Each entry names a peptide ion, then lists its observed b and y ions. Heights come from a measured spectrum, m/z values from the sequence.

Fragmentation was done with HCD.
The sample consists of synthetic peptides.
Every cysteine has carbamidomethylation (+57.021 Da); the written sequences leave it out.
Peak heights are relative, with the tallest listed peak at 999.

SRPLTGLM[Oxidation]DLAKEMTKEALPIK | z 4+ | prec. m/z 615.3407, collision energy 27
147.113(61) = y1
244.140(30) = b2
260.197(9) = y2
357.250(39) = y3
363.219(30) = b7(2+)
436.737(31) = b8(2+)
450.282(6) = y8(2+)
454.277(15) = b4
470.334(8) = y4
494.250(23) = b9(2+)
515.802(20) = y9(2+)
529.632(12) = y14(3+)
541.371(21) = y5
550.792(27) = b10(2+)
555.325(19) = b5
578.644(42) = y15(3+)
586.311(19) = b11(2+)
612.346(85) = b6
616.339(999) = y16(3+)
635.346(23) = y17(3+)
639.997(13) = b17(3+)
644.371(14) = y11(2+)
670.413(38) = y6
679.889(61) = y12(2+)
701.371(41) = b19(3+)
714.879(27) = b13(2+)
725.430(52) = b7
733.722(26) = b20(3+)
736.431(28) = y13(2+)
739.074(21) = y20(3+)
771.417(43) = b21(3+)
793.945(71) = y14(2+)
830.923(19) = b15(2+)
867.462(46) = y15(2+)
987.493(19) = b9
1171.614(11) = b11

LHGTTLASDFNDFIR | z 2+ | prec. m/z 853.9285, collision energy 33
175.119(237) = y1
251.150(999) = b2
288.203(87) = y2
308.172(187) = b3
391.214(38) = b8(2+)
409.219(86) = b4
435.271(217) = y3
510.267(71) = b5
550.298(34) = y4
623.351(64) = b6
664.341(32) = y5
694.388(58) = b7
781.420(16) = b8
797.386(366) = y14(2+)
811.410(296) = y6
896.447(30) = b9
926.437(79) = y7
1013.469(294) = y8
1084.506(422) = y9
1197.590(229) = y10
1272.585(18) = b12
1298.638(236) = y11
1399.685(138) = y12
1456.707(832) = y13

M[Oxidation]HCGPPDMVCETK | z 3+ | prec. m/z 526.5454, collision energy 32
147.113(152) = y1
223.070(17) = b3(2+)
248.160(245) = y2
251.580(58) = b4(2+)
269.121(36) = y4(2+)
285.102(159) = b2
300.107(279) = b5(2+)
318.655(37) = y5(2+)
348.633(80) = b6(2+)
377.203(82) = y3
406.147(160) = b7(2+)
445.132(135) = b3
471.667(35) = b8(2+)
490.215(92) = y8(2+)
502.154(999) = b4
521.201(20) = b9(2+)
537.234(854) = y4
538.741(61) = y9(2+)
599.206(154) = b5
601.216(15) = b10(2+)
636.302(513) = y5
767.343(357) = y6
811.286(359) = b7
882.370(332) = y7
942.327(135) = b8
979.422(480) = y8
1041.395(14) = b9

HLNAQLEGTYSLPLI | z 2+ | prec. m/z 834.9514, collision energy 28
245.186(86) = y2
342.239(999) = y3
432.222(16) = b8(2+)
455.323(48) = y4
482.746(56) = b9(2+)
564.278(71) = b10(2+)
564.289(71) = b5
607.794(56) = b11(2+)
677.373(66) = b6
712.862(37) = b13(2+)
806.416(107) = b7
863.437(34) = b8
964.485(81) = b9
1127.548(89) = b10
1214.580(116) = b11
1327.664(492) = b12